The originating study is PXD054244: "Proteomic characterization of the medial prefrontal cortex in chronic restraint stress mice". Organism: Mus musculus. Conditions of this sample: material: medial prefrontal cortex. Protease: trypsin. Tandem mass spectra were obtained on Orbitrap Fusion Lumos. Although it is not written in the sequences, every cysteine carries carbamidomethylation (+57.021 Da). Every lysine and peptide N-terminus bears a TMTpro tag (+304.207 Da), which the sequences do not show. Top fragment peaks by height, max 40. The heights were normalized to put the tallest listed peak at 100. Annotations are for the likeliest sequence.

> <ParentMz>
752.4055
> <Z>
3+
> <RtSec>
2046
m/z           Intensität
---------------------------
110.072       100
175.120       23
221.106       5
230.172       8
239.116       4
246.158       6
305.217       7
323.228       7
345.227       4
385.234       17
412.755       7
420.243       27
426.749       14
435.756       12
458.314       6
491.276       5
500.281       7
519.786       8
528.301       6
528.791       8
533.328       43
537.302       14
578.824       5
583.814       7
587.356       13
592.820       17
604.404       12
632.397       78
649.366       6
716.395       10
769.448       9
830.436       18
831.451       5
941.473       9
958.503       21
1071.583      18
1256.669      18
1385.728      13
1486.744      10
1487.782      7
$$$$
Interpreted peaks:
* 175.12 = y1 +R
* 246.16 = y2 +A
* 345.23 = y3 +V
* 458.31 = y4 +I
* 587.36 = y5 +E
* 716.40 = y6 +E
* 830.44 = y7 +N
* 958.50 = y8 +Q
* 1071.58 = y9 +L
* 1256.67 = y11 +GQ
* 1385.73 = y12 +E
* 1486.74 = y13 +T
* 420.24 = b1 +D
* 533.33 = b2 +L
* 632.40 = b3 +V
* 769.45 = b4 +H
* 385.23 = b4++
* 435.76 = b5++ +T
* 500.28 = b6++ +E
* 528.79 = b7++ +G
* 592.82 = b8++ +Q
* 649.37 = b9++ +L
* 941.47 = y8-NH3
* 426.75 = b5-H2O++
* 491.28 = b6-H2O++
* 519.79 = b7-H2O++
* 583.81 = b8-H2O++
* 604.40 = a3
* 221.11 = internal-HT-H2O
* 239.12 = internal-HT
* 110.07 = imm(H)
* 305.22 = cleaved tag
Hits:
#1 DLVHTEGQLQNEEIVAR (confident, 99%)
Modified residues: only the fixed ones | Molecular formula: C90[13C]7H160N26[15N]2O33 | Calculated monoisotopic mass: 2254.1878 Da | Precursor error: +3.0 ppm | Share of listed intensity explained: 90% | Protein match: Intraflagellar transport protein 25 homolog (Ift25, Q9D6H2) | Species: Mus musculus | Stretches of unproven order: none